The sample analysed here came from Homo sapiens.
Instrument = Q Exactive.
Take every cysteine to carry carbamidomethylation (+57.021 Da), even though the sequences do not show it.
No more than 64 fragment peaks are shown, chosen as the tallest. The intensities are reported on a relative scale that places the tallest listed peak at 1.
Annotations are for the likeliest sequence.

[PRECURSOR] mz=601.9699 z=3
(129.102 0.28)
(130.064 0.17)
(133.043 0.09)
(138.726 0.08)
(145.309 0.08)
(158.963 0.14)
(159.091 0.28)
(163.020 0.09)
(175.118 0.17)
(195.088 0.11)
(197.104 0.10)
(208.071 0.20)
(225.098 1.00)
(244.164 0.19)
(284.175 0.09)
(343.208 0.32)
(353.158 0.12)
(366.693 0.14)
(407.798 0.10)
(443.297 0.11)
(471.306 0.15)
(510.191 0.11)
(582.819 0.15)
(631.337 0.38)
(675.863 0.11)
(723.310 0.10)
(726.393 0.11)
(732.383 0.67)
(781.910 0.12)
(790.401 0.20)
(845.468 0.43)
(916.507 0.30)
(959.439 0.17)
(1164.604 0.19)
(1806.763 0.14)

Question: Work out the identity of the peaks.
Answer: 225.098 is b2, 732.383 is y6, 845.468 is y7, 631.337 is y5, 343.208 is y3, 916.507 is y8, 159.091 is imm W, 790.401 is y13++, 1164.604 is y10, 175.118 is y1, 959.439 is b8, 582.819 is y10++, 471.306 is y4, 366.693 is y6++, 353.158 is b3, 781.910 is y13-NH3++, 726.393 is y12++, 675.863 is y11++, 197.104 is a2, 723.310 is b6-H2O, 133.043 is imm C(cam)

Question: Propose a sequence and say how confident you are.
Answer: SHQTWTFALTCKPAR
Match confidence: secure, 99%

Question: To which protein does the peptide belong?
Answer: Probable helicase with zinc finger domain (HELZ, P42694), residues 277 to 291.

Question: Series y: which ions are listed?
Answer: y1, y3, y4, y5, y6, y7, y8, y10, y11, y12 and y13.

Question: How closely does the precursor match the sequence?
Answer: Calculated m/z: 601.9702; error: -0.4 ppm.

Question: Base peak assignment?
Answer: At m/z 225.098 the ion is b2, which denotes the first 2 residues (SH), charge 1+.